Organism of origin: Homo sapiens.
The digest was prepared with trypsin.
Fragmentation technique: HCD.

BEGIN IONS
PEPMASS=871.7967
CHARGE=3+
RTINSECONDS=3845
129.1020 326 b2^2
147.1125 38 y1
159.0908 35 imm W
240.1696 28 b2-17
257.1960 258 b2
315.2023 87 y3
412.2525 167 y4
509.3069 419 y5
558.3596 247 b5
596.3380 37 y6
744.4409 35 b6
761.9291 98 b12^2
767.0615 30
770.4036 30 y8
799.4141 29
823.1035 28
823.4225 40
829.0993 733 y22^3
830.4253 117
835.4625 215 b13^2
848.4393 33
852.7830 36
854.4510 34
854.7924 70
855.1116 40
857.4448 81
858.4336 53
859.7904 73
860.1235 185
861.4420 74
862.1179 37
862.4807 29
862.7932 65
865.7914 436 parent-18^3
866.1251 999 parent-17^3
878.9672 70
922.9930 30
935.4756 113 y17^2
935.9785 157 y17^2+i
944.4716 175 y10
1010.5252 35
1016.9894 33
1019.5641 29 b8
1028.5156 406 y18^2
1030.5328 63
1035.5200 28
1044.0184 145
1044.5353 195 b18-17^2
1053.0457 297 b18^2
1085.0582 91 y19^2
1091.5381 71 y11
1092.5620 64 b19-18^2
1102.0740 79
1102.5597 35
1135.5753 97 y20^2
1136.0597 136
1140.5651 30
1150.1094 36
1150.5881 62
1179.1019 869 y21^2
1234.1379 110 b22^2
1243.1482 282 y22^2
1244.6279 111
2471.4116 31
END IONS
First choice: KKSTIWQFFSRLFSSSSSPPPAK
Match confidence: 0.99
Other possibilities: n/a
Modified residues: none; Species: Homo sapiens; Measured neutral mass: 2612.368 Da